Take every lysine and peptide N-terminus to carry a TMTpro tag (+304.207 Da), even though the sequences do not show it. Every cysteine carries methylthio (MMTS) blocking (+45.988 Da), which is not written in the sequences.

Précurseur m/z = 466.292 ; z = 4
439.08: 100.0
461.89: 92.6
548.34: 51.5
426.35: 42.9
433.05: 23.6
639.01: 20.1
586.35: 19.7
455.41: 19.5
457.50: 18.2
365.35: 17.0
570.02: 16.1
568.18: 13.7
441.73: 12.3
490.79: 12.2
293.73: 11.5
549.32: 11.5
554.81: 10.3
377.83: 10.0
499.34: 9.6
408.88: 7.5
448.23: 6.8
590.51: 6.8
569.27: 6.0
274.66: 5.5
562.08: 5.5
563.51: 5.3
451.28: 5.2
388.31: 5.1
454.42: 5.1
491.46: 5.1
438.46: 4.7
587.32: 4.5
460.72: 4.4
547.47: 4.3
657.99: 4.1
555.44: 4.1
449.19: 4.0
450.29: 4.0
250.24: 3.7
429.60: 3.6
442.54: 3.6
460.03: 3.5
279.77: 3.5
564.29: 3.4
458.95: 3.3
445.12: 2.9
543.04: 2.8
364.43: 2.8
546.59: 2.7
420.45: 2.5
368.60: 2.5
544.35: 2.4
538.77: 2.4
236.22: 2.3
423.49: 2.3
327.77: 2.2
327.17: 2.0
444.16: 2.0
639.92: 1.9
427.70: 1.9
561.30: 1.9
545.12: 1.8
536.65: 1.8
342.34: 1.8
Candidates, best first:
  GHSPAQKPK (99%)
PTMs: only the fixed ones | Chemical formula: C65[13C]21H143N17[15N]6O21 | Theoretical neutral mass: 1861.1356 Da | Explained intensity: 64% | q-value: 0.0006 | Protein match: Zinc finger protein 638 (ZNF638, Q14966) | Residues: 603-611
Assignments: b3(2+) = 293.73; b5(2+) = 377.83; y6(3+) = 426.35; b7(3+) = 439.08; b6(2+) = 441.73; y1 = 451.28; y7(3+) = 455.41; parent-18(4+) = 461.89; y3(2+) = 490.79; b2 = 499.34; y2 = 548.34; y2 isotope = 549.32; y4(2+) = 554.81; b3 = 586.35; b3 isotope = 587.32; y6(2+) = 639.01

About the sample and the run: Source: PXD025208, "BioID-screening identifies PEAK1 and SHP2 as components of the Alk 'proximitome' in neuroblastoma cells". The analysed material came from Homo sapiens. The sample: strain: neuroblastoma cell line expressing inducible ALK-BirA*; material: cells; extract: streptavidin pull-down of biotinylated proteins. Cleavage enzyme: trypsin. Precursors were fragmented using CID; instrument: Orbitrap Fusion Lumos. Expect fragment mass errors of up to 0.5 m/z.